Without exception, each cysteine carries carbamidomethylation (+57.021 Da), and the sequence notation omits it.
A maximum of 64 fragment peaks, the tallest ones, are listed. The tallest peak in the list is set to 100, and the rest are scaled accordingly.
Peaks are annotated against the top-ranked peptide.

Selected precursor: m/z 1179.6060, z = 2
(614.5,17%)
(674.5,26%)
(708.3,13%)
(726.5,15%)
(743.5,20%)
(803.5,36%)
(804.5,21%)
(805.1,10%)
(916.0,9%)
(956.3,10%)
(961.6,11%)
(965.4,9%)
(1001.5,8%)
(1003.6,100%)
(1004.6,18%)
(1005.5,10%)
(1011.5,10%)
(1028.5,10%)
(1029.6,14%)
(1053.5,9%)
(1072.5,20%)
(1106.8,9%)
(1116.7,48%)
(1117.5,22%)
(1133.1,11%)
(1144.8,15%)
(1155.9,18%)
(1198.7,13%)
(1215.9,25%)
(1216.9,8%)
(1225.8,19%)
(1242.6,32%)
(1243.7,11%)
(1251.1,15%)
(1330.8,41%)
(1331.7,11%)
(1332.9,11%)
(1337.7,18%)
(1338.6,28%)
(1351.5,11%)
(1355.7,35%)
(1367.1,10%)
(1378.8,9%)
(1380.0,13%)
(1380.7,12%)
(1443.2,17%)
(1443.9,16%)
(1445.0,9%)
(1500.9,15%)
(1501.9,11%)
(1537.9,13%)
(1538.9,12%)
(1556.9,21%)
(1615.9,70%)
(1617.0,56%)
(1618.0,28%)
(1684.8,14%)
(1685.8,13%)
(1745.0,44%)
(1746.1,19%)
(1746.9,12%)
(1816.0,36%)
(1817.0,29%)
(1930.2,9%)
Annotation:
y6 674.5
y7 +E 803.5
y9 +SI 1003.6
y10 +I 1116.7
y11 +V 1215.9
y12 +D 1330.8
y13 +I 1443.9
y14 +G 1500.9
y15 +N[+0.9840] 1615.9
y16 +E 1745.0
y17 +A 1816.0
y18²⁺ +L 965.4
b6 614.5
b7 +E 743.5
b10 +N[+0.9840]GI 1028.5
b12 +DV 1242.6
b13 +I 1355.7
b16 +SIE 1684.8
y11-NH3 1198.7
b7-NH3 726.5
b10-NH3 1011.5
b13-H2O 1337.7
b13-NH3 1338.6
b15-H2O 1537.9
y7 isotope 804.5
y9 isotope 1004.6
y10 isotope 1117.5
y11 isotope 1216.9
b12 isotope 1243.7
y12 isotope 1331.7
y13 isotope 1445.0
y14 isotope 1501.9
y15 isotope 1617.0
b16 isotope 1685.8
y16 isotope 1746.1
y17 isotope 1817.0
Hits:
1) SNEVLAEN[+0.9840]GIDVISIEASELVR (98%)
Modified residues: deamidation on N8
Intensity explained: 72%
Bond coverage: 12 of 21
Protein: Arginine deiminase (arcA, A0AAC9W1L8)
Location: 372-393
Precursor neutral mass: 2357.197 Da

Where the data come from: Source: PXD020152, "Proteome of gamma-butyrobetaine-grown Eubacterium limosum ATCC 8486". The material is from Eubacterium limosum. Recorded for this sample: strain: ATCC 8486; genome: CP019962.1; material: cells; treatment: gamma-butyrobetaine as growth substrate; dose: 50 mM; medium: defined anaerobic low salt medium. Digested with trypsin. The experiment used Orbitrap Fusion as its mass spectrometer. The fragment scans are low resolution (about ±0.5 m/z).